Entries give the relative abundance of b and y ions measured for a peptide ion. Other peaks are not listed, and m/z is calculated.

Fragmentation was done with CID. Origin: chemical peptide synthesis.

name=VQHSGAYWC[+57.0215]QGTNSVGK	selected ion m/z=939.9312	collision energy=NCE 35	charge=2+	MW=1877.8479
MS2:
303.203 [35] "y3" | 365.193 [132] "b3" | 390.235 [67] "y4" | 395.706 [6] "y8 2+" | 452.225 [86] "b4"
465.217 [16] "b8 2+" | 504.278 [65] "y5" | 509.247 [68] "b5" | 545.232 [42] "b9 2+" | 568.761 [36] "y10 2+"
580.284 [169] "b6" | 605.325 [52] "y6" | 609.261 [29] "b10 2+" | 637.772 [19] "b11 2+" | 650.293 [30] "y11 2+"
662.347 [242] "y7" | 688.296 [22] "b12 2+" | 714.322 [39] "y13 2+" | 743.347 [307] "b7" | 745.318 [29] "b13 2+"
757.838 [52] "y14 2+" | 788.833 [181] "b14 2+" | 790.405 [224] "y8" | 826.368 [999] "y15 2+" | 838.368 [59] "b15 2+"
890.397 [79] "y16 2+" | 929.426 [235] "b8" | 950.436 [245] "y9" | 1089.457 [193] "b9" | 1136.515 [583] "y10"
1217.516 [162] "b10" | 1274.537 [49] "b11" | 1299.579 [444] "y11" | 1370.616 [105] "y12" | 1375.585 [29] "b12"
1427.637 [439] "y13" | 1489.628 [84] "b13" | 1514.669 [421] "y14" | 1576.660 [41] "b14" | 1651.728 [85] "y15"
1675.728 [115] "b15" | 1732.750 [12] "b16"

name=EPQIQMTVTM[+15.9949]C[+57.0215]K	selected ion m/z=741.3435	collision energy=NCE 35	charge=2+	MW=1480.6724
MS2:
307.143 [152] "y2" | 355.161 [14] "b3" | 454.179 [253] "y3" | 468.245 [34] "b4" | 507.724 [15] "y8 2+"
555.227 [999] "y4" | 564.267 [3] "y9 2+" | 596.304 [23] "b5" | 628.296 [138] "y10 2+" | 654.295 [307] "y5"
727.344 [20] "b6" | 755.343 [539] "y6" | 828.392 [14] "b7" | 886.383 [648] "y7" | 927.460 [26] "b8"
1014.442 [714] "y8" | 1028.508 [13] "b9" | 1127.526 [126] "y9" | 1175.543 [12] "b10" | 1255.584 [7] "y10"
1335.574 [16] "b11"

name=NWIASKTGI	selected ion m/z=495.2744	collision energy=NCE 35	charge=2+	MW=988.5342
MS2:
189.123 [14] "y2" | 253.153 [8] "y5 2+" | 290.171 [19] "y3" | 301.130 [481] "b2" | 345.213 [7] "y7 2+"
401.216 [11] "b7 2+" | 414.214 [487] "b3" | 418.266 [78] "y4" | 429.727 [32] "b8 2+" | 438.253 [70] "y8 2+"
485.251 [180] "b4" | 505.298 [139] "y5" | 572.283 [43] "b5" | 576.335 [728] "y6" | 689.419 [999] "y7"
700.378 [31] "b6" | 801.425 [37] "b7" | 858.447 [39] "b8" | 875.499 [5] "y8"

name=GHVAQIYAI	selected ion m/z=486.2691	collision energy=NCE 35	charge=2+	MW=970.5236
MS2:
132.102 [1] "y1" | 183.100 [1] "b4 2+" | 195.088 [5] "b2" | 203.139 [140] "y2" | 247.130 [1] "b5 2+"
294.156 [9] "b3" | 303.672 [3] "b6 2+" | 365.193 [18] "b4" | 366.202 [121] "y3" | 385.203 [77] "b7 2+"
420.722 [999] "b8 2+" | 457.758 [9] "y8 2+" | 479.286 [11] "y4" | 493.252 [31] "b5" | 606.336 [183] "b6"
607.345 [64] "y5" | 678.382 [8] "y6" | 769.399 [328] "b7" | 777.451 [3] "y7" | 840.436 [417] "b8"

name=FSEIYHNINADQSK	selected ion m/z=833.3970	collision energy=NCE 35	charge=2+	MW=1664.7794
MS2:
234.145 [9] "y2" | 235.108 [7] "b2" | 362.203 [132] "y3" | 364.150 [115] "b3" | 388.201 [8] "y7 2+"
445.222 [2] "y8 2+" | 446.203 [8] "b7 2+" | 477.230 [190] "y4" | 477.234 [190] "b4" | 502.745 [3] "b8 2+"
513.752 [132] "y9 2+" | 548.267 [122] "y5" | 559.767 [4] "b9 2+" | 595.283 [201] "y10 2+" | 595.285 [201] "b10 2+"
640.298 [51] "b5" | 651.826 [153] "y11 2+" | 652.799 [103] "b11 2+" | 662.310 [375] "y6" | 716.347 [116] "y12 2+"
716.828 [86] "b12 2+" | 759.863 [153] "y13 2+" | 760.344 [133] "b13 2+" | 775.394 [264] "y7" | 777.357 [316] "b6"
889.437 [728] "y8" | 891.400 [203] "b7" | 1004.484 [289] "b8" | 1026.496 [999] "y9" | 1118.526 [136] "b9"
1189.560 [937] "y10" | 1189.564 [937] "b10" | 1302.644 [72] "y11" | 1304.591 [425] "b11" | 1431.686 [20] "y12"
1432.649 [155] "b12" | 1518.718 [3] "y13" | 1519.681 [58] "b13"

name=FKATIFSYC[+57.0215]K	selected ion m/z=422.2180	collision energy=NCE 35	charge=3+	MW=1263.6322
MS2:
147.113 [8] "y1" | 154.075 [1] "y2 2+" | 174.108 [1] "b3 2+" | 235.607 [25] "y3 2+" | 276.171 [20] "b2"
279.123 [224] "y4 2+" | 281.173 [97] "b5 2+" | 307.143 [21] "y2" | 347.208 [9] "b3" | 352.657 [999] "y5 2+"
354.708 [482] "b6 2+" | 398.224 [115] "b7 2+" | 409.199 [10] "y6 2+" | 448.255 [41] "b4" | 459.723 [3] "y7 2+"
470.207 [167] "y3" | 479.755 [2] "b8 2+" | 495.242 [25] "y8 2+" | 557.239 [656] "y4" | 559.289 [37] "y9 2+"
561.340 [447] "b5" | 704.307 [167] "y5" | 708.408 [81] "b6" | 795.440 [9] "b7" | 817.391 [1] "y6"

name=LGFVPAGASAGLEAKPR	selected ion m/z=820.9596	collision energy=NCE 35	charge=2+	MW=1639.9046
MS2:
272.172 [33] "y2" | 318.181 [98] "b3" | 400.267 [30] "y3" | 417.250 [40] "b4" | 421.248 [4] "y8 2+"
464.764 [9] "y9 2+" | 471.304 [106] "y4" | 500.283 [6] "y10 2+" | 514.302 [9] "b5" | 564.312 [21] "y12 2+"
585.340 [26] "b6" | 600.346 [147] "y5" | 612.838 [990] "y13 2+" | 642.361 [10] "b7" | 662.373 [123] "y14 2+"
685.377 [63] "b15 2+" | 713.398 [54] "b8" | 713.430 [54] "y6" | 735.907 [59] "y15 2+" | 764.418 [54] "y16 2+"
770.452 [118] "y7" | 800.430 [34] "b9" | 841.489 [70] "y8" | 871.467 [24] "b10" | 928.489 [166] "b11"
928.521 [166] "y9" | 999.558 [54] "y10" | 1041.573 [18] "b12" | 1056.580 [117] "y11" | 1127.617 [59] "y12"
1170.615 [34] "b13" | 1224.670 [999] "y13" | 1241.652 [22] "b14" | 1323.738 [8] "y14" | 1369.747 [46] "b15"
1466.800 [4] "b16"